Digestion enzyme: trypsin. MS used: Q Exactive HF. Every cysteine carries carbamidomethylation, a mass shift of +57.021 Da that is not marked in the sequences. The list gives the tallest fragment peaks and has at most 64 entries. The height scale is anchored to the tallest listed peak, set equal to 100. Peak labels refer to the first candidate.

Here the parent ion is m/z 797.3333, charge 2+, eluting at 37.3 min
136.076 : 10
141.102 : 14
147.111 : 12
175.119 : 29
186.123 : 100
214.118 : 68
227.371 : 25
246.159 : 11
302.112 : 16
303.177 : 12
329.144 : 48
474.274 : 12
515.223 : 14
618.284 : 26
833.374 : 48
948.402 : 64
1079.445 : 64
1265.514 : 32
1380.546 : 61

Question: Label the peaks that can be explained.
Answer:
- y1, 175.119
- y2, 303.177
- y5, 618.284
- y7, 833.374
- y8, 948.402
- y9, 1079.445
- y10, 1265.514
- y11, 1380.546
- b2, 214.118
- b3, 329.144
- b4, 515.223
- a2, 186.123
- DW internal, 302.112

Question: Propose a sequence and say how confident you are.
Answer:
1) NVDWMDSQGEEQR, 99%

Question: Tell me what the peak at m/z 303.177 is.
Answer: The ion at m/z 303.177 is y2, corresponding to the last 2 residues (QR), charge 1+.

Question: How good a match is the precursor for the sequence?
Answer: Taking 797.3335 as the calculated m/z, the error equals -0.3 ppm.

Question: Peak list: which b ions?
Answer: b2, b3 and b4.